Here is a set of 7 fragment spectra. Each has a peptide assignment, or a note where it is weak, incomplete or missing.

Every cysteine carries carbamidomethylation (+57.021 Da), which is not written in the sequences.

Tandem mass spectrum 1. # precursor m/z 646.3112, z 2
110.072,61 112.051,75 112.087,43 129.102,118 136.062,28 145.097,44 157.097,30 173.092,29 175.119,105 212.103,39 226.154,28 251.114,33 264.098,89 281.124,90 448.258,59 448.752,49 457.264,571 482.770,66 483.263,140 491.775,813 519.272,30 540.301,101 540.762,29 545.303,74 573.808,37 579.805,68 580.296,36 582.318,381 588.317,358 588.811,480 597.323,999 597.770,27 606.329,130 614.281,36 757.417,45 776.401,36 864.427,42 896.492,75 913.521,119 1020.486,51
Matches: {"NPS(+79.97)PTTRPVSR": "firm, 99%"}
Calculated mass: 1290.6082 Da
Mass error: -0.2 ppm
Matched intensity: 55%
Source protein: Cip1-interacting zinc finger protein (CIZ1, Q9ULV3)
Protein's organism: Homo sapiens
Order not fixed by the main ion series: N1-P2, P4-S10
Explained peaks: y1 175.119, y8 913.521, y8++ 457.264, y9++ 540.762, b2 212.103, y8-NH3 896.492, y8-H2O++ 448.258, y8-NH3++ 448.752, y9-H3PO4++ 491.775, y10-H3PO4++ 540.301, b3-H3PO4 281.124, parent-H3PO4++ 597.323, immonium R-NH3 112.087

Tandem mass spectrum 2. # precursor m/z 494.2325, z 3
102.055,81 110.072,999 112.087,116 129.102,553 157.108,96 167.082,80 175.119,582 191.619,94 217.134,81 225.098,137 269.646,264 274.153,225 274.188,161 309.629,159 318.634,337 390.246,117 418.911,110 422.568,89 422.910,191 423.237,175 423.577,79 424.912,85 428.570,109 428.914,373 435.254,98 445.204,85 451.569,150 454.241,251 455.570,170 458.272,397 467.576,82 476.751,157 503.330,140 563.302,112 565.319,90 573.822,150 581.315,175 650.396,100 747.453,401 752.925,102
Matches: {"RRS(+79.97)SS(+79.97)PFLSKR": "fair, 65%", "RRSS(+79.97)S(+79.97)PFLSKR": "speculative, 25%", "RRS(+79.97)S(+79.97)SPFLSKR": "speculative, 10%"}
Localization is not certain.
Source protein: Cyclin-dependent kinase 12 (CDK12, Q9NYV4)
Protein's organism: Homo sapiens
Explained peaks (best match): y1 175.119, y3 390.246, y4 503.330, y5 650.396, y6 747.453, b2++ 157.108, b3-H3PO4++ 191.619, b5-H3PO4++ 318.634, immonium R-NH3 112.087

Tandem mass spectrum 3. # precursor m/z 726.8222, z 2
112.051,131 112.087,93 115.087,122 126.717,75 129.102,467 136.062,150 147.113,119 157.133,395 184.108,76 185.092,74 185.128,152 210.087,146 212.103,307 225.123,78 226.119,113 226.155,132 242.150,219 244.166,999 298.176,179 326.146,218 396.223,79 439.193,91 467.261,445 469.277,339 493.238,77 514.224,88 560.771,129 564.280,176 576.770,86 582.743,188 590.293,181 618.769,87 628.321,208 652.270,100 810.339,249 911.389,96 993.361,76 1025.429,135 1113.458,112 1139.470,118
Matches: unassigned

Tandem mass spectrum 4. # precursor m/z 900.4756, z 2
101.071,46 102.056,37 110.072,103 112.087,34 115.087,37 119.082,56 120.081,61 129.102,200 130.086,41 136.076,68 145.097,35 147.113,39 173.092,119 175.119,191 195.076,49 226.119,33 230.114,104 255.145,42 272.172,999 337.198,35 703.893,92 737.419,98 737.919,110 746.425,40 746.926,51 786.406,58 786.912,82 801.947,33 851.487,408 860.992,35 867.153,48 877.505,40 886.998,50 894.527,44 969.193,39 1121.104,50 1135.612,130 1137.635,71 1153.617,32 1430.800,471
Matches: no peptide assigned

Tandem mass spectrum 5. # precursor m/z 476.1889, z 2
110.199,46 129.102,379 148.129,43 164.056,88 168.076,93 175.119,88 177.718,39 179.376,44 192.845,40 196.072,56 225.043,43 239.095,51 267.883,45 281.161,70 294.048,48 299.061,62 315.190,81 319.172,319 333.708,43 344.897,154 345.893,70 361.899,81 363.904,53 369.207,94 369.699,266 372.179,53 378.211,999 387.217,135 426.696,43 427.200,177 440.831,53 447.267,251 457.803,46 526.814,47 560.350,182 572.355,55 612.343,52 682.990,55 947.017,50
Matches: {"S(+79.97)GS(+79.97)IKGSR": "firm, 99%"}
Calculated mass: 950.3624 Da
Mass error: +0.9 ppm
Matched intensity: 25%
Source protein: Serine/arginine-rich splicing factor 7 (SRSF7, Q16629)
Protein's organism: Homo sapiens
Order not fixed by the main ion series: S1-S3, G6-S7
Explained peaks: y1 175.119, y3 319.172, y4 447.267, y5 560.350, y6-H3PO4++ 315.190, b3-H3PO4 294.048, parent-H3PO4++ 427.200

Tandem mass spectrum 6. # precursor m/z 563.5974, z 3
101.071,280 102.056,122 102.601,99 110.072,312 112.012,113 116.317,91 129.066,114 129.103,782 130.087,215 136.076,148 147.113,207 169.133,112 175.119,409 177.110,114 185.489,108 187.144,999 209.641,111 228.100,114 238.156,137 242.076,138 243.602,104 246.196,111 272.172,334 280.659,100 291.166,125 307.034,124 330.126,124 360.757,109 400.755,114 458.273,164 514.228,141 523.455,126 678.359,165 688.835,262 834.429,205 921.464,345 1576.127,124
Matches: no confident match

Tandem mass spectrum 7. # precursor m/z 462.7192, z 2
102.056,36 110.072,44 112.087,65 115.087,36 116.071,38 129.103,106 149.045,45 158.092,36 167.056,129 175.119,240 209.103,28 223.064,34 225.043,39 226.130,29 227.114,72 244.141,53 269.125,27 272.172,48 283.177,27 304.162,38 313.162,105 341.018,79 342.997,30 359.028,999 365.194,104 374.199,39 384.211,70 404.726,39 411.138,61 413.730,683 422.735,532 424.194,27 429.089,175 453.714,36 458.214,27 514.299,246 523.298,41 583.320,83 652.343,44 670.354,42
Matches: {"SRS(+79.97)ELPR": "good, 90%", "S(+79.97)RSPIER": "speculative, 5%"}
Calculated mass: 923.4226 Da
Mass error: +1.4 ppm
Matched intensity: 40%
Order not fixed by the main ion series: S1-R2, E4-L5
Explained peaks (best match): y1 175.119, y2 272.172, y4 514.299, b2 244.141, b3 411.138, y1-NH3 158.092, y5-H3PO4 583.320, b2-H2O 226.130, b2-NH3 227.114, b3-H3PO4 313.162, b6-H3PO4 652.343, parent-H3PO4++ 413.730, parent-H2O++ 453.714, immonium E 102.056, immonium R-NH3 112.087

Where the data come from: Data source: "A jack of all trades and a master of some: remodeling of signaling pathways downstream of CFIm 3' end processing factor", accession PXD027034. Sample source (organism): Homo sapiens. The measurements were made on Q Exactive HF.